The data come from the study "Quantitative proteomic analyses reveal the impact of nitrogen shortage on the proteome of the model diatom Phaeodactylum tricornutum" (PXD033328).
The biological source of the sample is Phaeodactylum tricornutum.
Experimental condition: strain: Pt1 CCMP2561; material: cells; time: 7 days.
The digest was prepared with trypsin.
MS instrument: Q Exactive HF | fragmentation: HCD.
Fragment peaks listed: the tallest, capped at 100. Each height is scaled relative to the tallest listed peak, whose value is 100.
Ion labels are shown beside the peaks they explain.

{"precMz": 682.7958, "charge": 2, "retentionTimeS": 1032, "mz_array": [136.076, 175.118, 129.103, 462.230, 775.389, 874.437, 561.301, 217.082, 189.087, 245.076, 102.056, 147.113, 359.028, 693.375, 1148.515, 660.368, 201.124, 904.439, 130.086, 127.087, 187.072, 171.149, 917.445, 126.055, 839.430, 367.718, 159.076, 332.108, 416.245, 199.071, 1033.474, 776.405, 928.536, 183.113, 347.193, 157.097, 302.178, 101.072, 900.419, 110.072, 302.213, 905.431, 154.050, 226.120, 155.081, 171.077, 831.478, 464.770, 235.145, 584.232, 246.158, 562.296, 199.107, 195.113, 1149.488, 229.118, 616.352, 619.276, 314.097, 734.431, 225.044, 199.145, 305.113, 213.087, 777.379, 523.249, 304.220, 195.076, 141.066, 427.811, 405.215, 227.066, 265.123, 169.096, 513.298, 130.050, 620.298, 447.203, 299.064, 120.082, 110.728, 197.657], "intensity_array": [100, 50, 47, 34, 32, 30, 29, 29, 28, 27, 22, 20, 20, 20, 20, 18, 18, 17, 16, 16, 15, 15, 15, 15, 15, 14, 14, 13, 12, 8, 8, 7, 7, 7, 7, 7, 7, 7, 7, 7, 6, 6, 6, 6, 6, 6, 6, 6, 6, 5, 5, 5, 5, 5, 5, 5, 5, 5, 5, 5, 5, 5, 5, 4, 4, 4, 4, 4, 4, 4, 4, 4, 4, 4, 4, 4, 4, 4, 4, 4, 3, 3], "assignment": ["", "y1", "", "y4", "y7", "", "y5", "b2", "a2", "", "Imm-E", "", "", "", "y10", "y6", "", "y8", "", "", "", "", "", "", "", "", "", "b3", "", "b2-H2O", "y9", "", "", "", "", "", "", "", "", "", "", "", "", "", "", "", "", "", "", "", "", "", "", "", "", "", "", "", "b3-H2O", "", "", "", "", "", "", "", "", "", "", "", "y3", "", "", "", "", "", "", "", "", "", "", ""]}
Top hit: SEDEEDVVGTER
Confidence: 99%
Calculated monoisotopic mass: 1363.5739 Da | Precursor error: +2.3 ppm | Intensity explained: 32% | Bond coverage: 9 of 11 | Source protein: Uncharacterized protein (PTTT1_LOCUS48062, A0A8J9X7V0) | Residues: 165-176 | Organism: Phaeodactylum tricornutum | Order not fixed by the main ion series: S1-E2, T10-E11